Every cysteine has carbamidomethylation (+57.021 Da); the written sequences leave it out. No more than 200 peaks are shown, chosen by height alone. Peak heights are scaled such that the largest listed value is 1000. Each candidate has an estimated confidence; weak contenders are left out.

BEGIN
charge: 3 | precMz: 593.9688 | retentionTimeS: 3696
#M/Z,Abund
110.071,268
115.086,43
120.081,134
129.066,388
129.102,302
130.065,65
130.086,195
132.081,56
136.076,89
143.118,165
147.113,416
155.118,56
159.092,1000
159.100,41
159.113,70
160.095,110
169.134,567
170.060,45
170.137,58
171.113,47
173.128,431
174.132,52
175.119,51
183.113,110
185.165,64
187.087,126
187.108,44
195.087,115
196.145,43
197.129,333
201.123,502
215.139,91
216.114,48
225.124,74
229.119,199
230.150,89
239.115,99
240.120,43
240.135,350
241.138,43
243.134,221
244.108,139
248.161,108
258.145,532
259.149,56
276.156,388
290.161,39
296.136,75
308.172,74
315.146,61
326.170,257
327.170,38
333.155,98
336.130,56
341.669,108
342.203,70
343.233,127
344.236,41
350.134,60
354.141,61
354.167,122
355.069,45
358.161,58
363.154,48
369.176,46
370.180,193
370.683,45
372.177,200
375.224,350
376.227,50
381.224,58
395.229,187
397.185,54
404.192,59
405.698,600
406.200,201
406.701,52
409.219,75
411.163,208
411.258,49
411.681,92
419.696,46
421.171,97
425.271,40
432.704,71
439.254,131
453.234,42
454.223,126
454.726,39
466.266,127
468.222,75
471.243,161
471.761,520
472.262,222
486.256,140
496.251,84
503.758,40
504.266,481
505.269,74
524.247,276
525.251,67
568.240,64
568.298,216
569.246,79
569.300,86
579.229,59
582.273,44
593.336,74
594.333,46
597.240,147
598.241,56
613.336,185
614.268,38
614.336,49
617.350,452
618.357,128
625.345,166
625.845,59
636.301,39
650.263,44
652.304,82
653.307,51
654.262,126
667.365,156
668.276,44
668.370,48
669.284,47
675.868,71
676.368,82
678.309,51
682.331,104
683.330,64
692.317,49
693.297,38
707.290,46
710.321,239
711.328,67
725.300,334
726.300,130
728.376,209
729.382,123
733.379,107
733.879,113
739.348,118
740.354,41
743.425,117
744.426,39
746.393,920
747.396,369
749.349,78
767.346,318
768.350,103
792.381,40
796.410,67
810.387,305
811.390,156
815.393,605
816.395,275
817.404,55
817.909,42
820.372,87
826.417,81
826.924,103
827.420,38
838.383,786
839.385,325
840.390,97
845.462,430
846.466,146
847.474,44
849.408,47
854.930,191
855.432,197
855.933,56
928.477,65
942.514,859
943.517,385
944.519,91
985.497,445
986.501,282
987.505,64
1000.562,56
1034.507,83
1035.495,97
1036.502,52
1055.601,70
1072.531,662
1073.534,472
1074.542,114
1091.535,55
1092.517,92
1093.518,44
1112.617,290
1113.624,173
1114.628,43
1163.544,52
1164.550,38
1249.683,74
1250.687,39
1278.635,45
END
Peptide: AGWDTHGLPVEIEVEK 0.99
Molecular formula: C80H122N20O26
Calculated monoisotopic mass: 1778.8839 Da
Explained intensity: 61%
Taxon: Dehalobacter restrictus
Observed mass: 1778.885 Da
Fragment matches: {"110.07": "immonium H", "129.07": "b2", "129.10": "y1-H2O", "130.09": "y1-NH3", "143.12": "internal-GL-CO", "147.11": "y1", "159.09": "immonium W", "160.10": "immonium W isotope", "169.13": "internal-PV-CO", "170.14": "internal-PV-CO isotope", "171.11": "internal-GL", "195.09": "internal-HG", "197.13": "internal-PV", "215.14": "internal-EI-CO", "216.11": "internal-GW-CO", "225.12": "internal-EI-H2O", "229.12": "internal-VE", "239.12": "internal-TH", "243.13": "internal-EI", "244.11": "internal-GW", "258.15": "y2-H2O", "259.15": "y2-H2O isotope", "276.16": "y2", "296.14": "internal-THG", "308.17": "internal-HGL", "315.15": "b3", "326.17": "internal-PVE", "336.13": "internal-DTH-H2O", "342.20": "internal-VEI", "354.14": "internal-DTH", "354.17": "internal-EIE-H2O", "358.16": "internal-EVE", "363.15": "b7²⁺", "372.18": "internal-EIE", "375.22": "y3", "376.23": "y3 isotope", "409.22": "internal-THGL", "411.16": "internal-DTHG", "419.70": "b8²⁺", "439.25": "internal-LPVE", "468.22": "b9²⁺", "471.24": "internal-VEIE", "471.76": "y8²⁺", "472.26": "y8²⁺ isotope", "486.26": "y4-H2O", "504.27": "y4", "505.27": "y4 isotope", "568.30": "internal-PVEIE", "569.30": "internal-PVEIE isotope", "582.27": "b11²⁺", "617.35": "y5", "618.36": "y5 isotope", "625.35": "y11²⁺", "625.85": "y11²⁺ isotope", "650.26": "b6-H2O", "667.37": "internal-PVEIEV", "668.28": "b6", "668.37": "internal-PVEIEV isotope", "675.87": "y12²⁺", "676.37": "y12²⁺ isotope", "707.29": "b7-H2O", "725.30": "b7", "726.30": "b7 isotope", "728.38": "y6-H2O", "729.38": "y6-H2O isotope", "733.38": "y13²⁺", "733.88": "y13²⁺ isotope", "746.39": "y6", "747.40": "y6 isotope", "810.39": "a8", "811.39": "a8 isotope", "820.37": "b8-H2O", "826.42": "y14²⁺", "826.92": "y14²⁺ isotope", "827.42": "y14²⁺ 2nd isotope", "838.38": "b8", "839.39": "b8 isotope", "840.39": "b8 2nd isotope", "845.46": "y7", "846.47": "y7 isotope", "847.47": "y7 2nd isotope", "854.93": "y15²⁺", "855.43": "y15²⁺ isotope", "855.93": "y15²⁺ 2nd isotope", "942.51": "y8", "943.52": "y8 isotope", "944.52": "y8 2nd isotope", "1034.51": "b10", "1055.60": "y9", "1112.62": "y10", "1113.62": "y10 isotope", "1114.63": "y10 2nd isotope", "1163.54": "b11", "1164.55": "b11 isotope", "1249.68": "y11", "1250.69": "y11 isotope"}
Probable second peptide in the scan: ISGISDFAFTK, 2+, precursor 593.31. Ions: b2 201.12, y2 248.16, y3 395.23, y4 466.27, y5 613.34, y7 815.39, y8 928.48, y9 985.50, y10 1072.53

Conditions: The sample comes from Dehalobacter restrictus. Proteolysis: trypsin. Note that the data were acquired on Orbitrap Exploris 480 with HCD fragmentation.